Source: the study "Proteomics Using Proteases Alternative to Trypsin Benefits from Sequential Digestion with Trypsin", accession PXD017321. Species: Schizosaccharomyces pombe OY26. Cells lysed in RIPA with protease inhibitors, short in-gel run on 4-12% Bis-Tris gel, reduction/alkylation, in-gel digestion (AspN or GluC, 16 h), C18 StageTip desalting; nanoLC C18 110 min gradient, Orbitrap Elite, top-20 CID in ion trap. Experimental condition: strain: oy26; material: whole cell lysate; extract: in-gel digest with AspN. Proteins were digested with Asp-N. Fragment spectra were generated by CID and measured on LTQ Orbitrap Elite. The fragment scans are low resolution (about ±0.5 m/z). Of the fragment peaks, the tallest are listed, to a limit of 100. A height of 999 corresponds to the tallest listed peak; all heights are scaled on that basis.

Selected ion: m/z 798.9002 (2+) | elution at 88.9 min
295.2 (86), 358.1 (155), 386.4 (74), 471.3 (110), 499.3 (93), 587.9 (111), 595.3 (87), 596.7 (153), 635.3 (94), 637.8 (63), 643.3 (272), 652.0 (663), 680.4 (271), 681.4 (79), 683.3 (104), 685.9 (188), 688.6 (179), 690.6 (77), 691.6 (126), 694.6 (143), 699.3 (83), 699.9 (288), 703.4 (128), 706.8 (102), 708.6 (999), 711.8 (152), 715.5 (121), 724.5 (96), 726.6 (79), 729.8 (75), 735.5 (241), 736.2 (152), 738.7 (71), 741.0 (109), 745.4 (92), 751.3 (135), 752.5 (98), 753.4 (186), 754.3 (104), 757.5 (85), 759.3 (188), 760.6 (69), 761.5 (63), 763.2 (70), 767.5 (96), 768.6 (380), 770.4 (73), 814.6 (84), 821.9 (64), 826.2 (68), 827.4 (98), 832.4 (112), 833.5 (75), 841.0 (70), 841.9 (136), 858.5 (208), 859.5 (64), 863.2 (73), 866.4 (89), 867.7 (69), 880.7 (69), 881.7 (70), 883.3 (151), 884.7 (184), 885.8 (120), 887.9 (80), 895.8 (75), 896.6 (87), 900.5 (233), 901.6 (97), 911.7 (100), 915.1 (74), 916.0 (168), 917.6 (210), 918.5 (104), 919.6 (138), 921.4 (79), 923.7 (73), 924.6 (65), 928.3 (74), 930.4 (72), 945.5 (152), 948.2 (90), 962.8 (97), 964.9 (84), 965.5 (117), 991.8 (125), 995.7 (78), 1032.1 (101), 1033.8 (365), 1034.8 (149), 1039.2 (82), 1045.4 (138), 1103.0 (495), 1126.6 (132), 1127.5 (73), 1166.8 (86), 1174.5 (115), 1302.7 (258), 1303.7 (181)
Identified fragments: 295.2 [y2 +IY], 680.4 [y5 +KEQ], 827.4 [y6 +F], 884.7 [y7 +G], 1126.6 [y9 +NQ], 358.1 [b3 +DEL], 471.3 [b4 +L], 770.4 [b7 +NQG], 917.6 [b8 +F], 1045.4 [b9 +K], 1174.5 [b10 +E], 1302.7 [b11 +Q], 652.0 [b11²⁺], 708.6 [b12²⁺ +I], 753.4 [b7-NH3], 900.5 [b8-NH3], 681.4 [y5 M+1], 754.3 [b7-NH3 M+1], 885.8 [y7 M+1], 901.6 [b8-NH3 M+1], 918.5 [b8 M+1], 1127.5 [y9 M+1], 1303.7 [b11 M+1]
Match: DELLNQGFKEQIY (confident)
PTMs: none
Chemical formula: C72H109N17O24
Calculated monoisotopic mass: 1595.7831 Da
Mass error: +1.7 ppm
Matched intensity: 34%
Species: Schizosaccharomyces pombe
Residues whose order the peaks leave open: D1-L3, N5-Q6